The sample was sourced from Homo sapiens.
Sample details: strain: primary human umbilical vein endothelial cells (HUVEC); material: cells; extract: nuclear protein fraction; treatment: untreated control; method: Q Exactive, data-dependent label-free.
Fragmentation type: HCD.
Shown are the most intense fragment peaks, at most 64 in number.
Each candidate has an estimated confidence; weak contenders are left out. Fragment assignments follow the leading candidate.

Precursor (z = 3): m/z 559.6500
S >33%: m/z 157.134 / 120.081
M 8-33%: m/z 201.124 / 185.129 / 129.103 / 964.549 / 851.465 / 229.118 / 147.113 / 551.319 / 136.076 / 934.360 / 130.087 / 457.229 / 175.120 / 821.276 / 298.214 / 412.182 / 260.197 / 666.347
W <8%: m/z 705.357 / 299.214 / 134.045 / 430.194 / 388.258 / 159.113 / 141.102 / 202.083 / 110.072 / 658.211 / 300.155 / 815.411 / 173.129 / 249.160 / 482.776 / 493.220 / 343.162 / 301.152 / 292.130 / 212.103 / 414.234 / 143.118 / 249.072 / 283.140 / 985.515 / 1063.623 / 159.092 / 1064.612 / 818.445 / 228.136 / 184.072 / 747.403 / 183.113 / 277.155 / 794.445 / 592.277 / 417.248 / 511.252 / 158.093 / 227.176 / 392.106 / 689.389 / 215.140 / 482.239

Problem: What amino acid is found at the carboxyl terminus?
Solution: Lysine, i.e. K.

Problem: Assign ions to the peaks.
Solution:
- 157.134: a2
- 201.124: int LD-CO
- 185.129: b2
- 129.103: y1-H2O
- 964.549: y9
- 851.465: y8
- 229.118: int LD
- 147.113: y1
- 551.319: y5
- 136.076: immonium Y
- 130.087: y1-NH3
- 260.197: y2
- 666.347: y6
- 430.194: int DLNS
- 388.258: y4
- 202.083: int NS
- 300.155: b3
- 482.776: y9++
- 343.162: int DLN
- 301.152: int NSV
- 292.130: int YGA
- 414.234: int LNSV
- 283.140: int NSV-H2O
- 1063.623: y10
- 228.136: int LN
- 184.072: int NS-H2O
- 794.445: y7
- 689.389: y13++

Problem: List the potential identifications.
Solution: ALDLNSVLGKDYGALK
P(correct): 0.90

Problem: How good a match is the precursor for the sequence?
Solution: Error in ppm: +8.2 (calculated m/z 559.6454).

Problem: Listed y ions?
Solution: y1, y2, y4, y5, y6, y7, y8, y9, y10 and y13.